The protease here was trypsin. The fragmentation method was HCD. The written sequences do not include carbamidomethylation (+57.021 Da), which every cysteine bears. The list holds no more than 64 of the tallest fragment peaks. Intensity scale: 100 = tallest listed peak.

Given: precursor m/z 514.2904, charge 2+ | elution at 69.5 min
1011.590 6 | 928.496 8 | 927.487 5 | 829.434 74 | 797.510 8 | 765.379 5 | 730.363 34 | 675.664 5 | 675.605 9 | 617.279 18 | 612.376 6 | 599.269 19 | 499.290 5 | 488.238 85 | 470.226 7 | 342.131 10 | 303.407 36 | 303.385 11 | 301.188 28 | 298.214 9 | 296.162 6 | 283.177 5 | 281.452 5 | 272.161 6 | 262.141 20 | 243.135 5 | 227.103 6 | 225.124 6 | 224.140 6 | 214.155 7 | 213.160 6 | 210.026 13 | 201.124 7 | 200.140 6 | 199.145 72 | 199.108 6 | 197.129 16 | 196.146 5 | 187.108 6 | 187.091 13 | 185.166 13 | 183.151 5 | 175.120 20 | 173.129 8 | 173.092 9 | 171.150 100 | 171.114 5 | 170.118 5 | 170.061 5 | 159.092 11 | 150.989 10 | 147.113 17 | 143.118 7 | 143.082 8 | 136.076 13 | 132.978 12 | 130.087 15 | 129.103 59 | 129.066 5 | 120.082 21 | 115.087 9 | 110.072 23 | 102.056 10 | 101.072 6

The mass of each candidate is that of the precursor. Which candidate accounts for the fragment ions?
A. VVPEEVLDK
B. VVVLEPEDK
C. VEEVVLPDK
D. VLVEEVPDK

B

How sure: very high
Labelled peaks: 102.056 is imm E, 129.103 is y1-H2O, 130.087 is y1-NH3, 147.113 is y1, 171.150 is a2, 185.166 is int(VL-CO), 199.108 is int(EP-CO), 199.145 is b2, 213.160 is int(VL), 225.124 is int(LE-H2O), 227.103 is int(EP), 243.135 is int(LE), 262.141 is y2, 298.214 is b3, 342.131 is int(PED), 470.226 is y4-H2O, 488.238 is y4, 599.269 is y5-H2O, 617.279 is y5, 730.363 is y6, 829.434 is y7, 928.496 is y8